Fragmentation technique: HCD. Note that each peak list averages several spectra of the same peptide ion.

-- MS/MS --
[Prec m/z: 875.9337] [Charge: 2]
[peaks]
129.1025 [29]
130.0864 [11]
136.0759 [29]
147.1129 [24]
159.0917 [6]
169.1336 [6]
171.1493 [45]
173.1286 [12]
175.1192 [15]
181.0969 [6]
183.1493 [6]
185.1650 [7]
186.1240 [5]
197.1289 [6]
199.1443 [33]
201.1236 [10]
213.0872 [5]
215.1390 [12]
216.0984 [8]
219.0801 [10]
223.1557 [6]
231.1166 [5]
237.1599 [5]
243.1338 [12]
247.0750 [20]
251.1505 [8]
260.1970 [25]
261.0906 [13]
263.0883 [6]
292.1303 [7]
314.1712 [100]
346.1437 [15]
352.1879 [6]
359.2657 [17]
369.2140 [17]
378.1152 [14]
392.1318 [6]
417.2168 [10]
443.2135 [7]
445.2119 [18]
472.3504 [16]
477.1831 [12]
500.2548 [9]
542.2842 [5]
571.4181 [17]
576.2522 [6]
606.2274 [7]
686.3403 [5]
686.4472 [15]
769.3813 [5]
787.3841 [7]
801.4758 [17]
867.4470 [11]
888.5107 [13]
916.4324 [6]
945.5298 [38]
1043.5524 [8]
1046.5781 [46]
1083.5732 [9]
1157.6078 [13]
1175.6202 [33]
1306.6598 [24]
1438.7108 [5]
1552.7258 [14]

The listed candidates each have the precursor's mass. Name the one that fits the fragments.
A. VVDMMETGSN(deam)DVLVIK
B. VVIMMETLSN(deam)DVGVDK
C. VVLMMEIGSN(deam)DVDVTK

Candidate A. Tally of matched b and y ions: 17 for A, 3 for B and 3 for C.

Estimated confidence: 99%
Peaks accounted for:
147.1129  y1
260.1970  y2
359.2657  y3
472.3504  y4
571.4181  y5
686.4472  y6
801.4758  y7
888.5107  y8
945.5298  y9
1046.5781  y10
1175.6202  y11
1306.6598  y12
1552.7258  y14
199.1443  b2
314.1712  b3
445.2119  b4
576.2522  b5
129.1025  y1-H2O
130.0864  y1-NH3
1157.6078  y11-H2O
171.1493  a2
417.2168  a4
219.0801  internal DM-CO
247.0750  internal DM
261.0906  internal ME
263.0883  internal MM
346.1437  internal VDM
378.1152  internal DMM
392.1318  internal MME
443.2135  internal N(deam)DVL
477.1831  internal VDMM